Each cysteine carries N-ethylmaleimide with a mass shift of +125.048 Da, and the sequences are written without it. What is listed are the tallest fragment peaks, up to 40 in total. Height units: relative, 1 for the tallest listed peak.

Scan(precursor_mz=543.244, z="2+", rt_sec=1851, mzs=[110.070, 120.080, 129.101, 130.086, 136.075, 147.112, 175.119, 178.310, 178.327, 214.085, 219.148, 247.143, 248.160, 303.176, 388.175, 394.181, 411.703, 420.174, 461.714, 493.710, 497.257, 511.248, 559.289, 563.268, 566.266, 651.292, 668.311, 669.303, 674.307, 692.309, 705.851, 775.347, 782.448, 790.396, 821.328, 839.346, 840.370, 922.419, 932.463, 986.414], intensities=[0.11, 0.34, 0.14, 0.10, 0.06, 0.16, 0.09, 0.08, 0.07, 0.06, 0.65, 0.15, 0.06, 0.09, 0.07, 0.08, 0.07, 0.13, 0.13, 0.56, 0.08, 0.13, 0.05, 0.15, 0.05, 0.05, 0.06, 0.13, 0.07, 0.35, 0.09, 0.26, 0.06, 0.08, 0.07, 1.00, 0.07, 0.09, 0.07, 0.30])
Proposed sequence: VFM[Oxidation]EDEATK (very high, 99%)
Chemical formula: C46H72N10O18S
Bonds covered: 6 of 8
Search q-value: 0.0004
Precursor neutral mass: 1084.473 Da
Fragment annotation: 120.080 [immonium F], 129.101 [y1-18], 130.086 [y1-17], 147.112 [y1], 219.148 [a2], 247.143 [b2], 248.160 [y2], 388.175 [y7-64^2], 394.181 [b3], 420.174 [y7^2], 461.714 [y8-64^2], 493.710 [y8^2], 511.248 [p-64^2], 563.268 [y5], 692.309 [y6], 775.347 [y7-64], 821.328 [y7-18], 839.346 [y7], 922.419 [y8-64], 986.414 [y8]

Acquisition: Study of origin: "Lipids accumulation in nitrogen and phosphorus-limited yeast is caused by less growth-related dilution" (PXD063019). Species in the dataset: Yarrowia lipolytica and Rhodotorula toruloides. Experimental condition: strain: IFO0880; material: cells; method: label-free data-dependent acquisition, Orbitrap Fusion Lumos. enzyme=trypsin. Fragment ions were generated by HCD.